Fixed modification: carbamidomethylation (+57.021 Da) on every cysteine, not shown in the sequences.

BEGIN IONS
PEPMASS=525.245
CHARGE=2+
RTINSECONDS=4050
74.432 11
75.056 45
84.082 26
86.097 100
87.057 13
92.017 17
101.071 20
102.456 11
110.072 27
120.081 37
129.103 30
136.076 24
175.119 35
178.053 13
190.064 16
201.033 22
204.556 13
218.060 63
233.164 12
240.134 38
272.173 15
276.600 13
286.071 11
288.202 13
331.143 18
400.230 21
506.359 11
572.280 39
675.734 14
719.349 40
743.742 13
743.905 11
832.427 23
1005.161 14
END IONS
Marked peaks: y1 at 175.119; y2 at 272.173; y3 at 400.230; y5 at 572.280; y6 at 719.349; y7 at 832.427; b2 at 218.060; b3 at 331.143; a2 at 190.064; imm. L/I at 86.097; imm. Q at 101.071; imm. F at 120.081
Peptide candidates: {"GCLFGDQPR": 0.99}
Elemental formula: C44H68N14O14S
Intensity explained: 51%
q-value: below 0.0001
Residues the ladder does not order: G1-C2, G5-D6

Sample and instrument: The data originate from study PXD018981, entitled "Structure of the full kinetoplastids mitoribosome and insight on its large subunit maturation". The study covers Leishmania tarentolae and Trypanosoma cruzi cruzi. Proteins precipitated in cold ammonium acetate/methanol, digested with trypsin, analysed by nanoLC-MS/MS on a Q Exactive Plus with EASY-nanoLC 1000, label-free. The peptides come from proteins digested with trypsin.